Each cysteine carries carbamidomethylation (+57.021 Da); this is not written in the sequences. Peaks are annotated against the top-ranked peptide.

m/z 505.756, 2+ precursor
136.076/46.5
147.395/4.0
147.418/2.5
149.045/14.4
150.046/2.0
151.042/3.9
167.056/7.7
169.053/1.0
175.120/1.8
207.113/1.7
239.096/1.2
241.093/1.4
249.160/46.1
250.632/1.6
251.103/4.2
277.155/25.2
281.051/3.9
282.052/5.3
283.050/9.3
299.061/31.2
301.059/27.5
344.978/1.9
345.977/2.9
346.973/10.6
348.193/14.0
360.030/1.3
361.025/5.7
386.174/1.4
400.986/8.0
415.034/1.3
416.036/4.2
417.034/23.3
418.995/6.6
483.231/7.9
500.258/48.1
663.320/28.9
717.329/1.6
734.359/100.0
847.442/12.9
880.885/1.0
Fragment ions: 175.120: y1+, 500.258: y4+, 250.632: y4++, 663.320: y5+, 734.359: y6+, 847.442: y7+, 277.155: b2+, 348.193: b3+, 386.174: y3-NH3+, 483.231: y4-NH3+, 717.329: y6-NH3+, 249.160: a2+, 136.076: imm. Y
Likeliest peptide: YLAYPNNR (0.99)
Mods: none
Matched intensity: 64%
Precursor neutral mass: 1009.497 Da
Residues whose order the peaks leave open: P5-N7

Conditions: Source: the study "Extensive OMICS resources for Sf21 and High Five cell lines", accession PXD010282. The study's record names Spodoptera frugiperda and Trichoplusia ni. Conditions of this sample: strain: High Five; material: cells; extract: tryptic peptides, high pH reversed-phase prefractionated; method: MaxQuant Andromeda peak list, HCD FTMS. Proteins were cut into peptides with trypsin. Fragment m/z values are singly charged equivalents where a charge could be assigned, and as recorded otherwise.